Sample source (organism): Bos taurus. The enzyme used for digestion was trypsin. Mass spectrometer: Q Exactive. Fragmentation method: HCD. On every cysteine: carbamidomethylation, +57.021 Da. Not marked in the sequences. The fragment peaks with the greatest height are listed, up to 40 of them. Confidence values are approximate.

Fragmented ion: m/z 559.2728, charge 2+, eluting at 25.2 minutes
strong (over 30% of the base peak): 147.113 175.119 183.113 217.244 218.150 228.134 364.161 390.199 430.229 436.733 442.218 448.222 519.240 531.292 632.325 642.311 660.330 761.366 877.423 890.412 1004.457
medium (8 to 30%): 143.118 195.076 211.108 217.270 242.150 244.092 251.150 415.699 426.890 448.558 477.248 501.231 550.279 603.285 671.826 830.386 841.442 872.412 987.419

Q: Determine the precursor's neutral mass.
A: Mass (neutral) 1116.531 Da, computed as (m/z − 1.00728) × 2.

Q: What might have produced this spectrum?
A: LNEELENEK (99%)

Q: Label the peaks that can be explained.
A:
147.113 y1
390.199 y3
519.240 y4
632.325 y5
761.366 y6
890.412 y7
1004.457 y8
228.134 b2
501.231 y4-H2O
987.419 y8-NH3
211.108 b2-NH3

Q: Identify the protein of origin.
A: Rho GTPase activating protein 25 (ARHGAP25, F6R1C7), residues 613 to 621.

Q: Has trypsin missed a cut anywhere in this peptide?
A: There are none.

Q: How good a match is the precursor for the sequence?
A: Against the calculated m/z of 559.2722, the error is +1.0 ppm.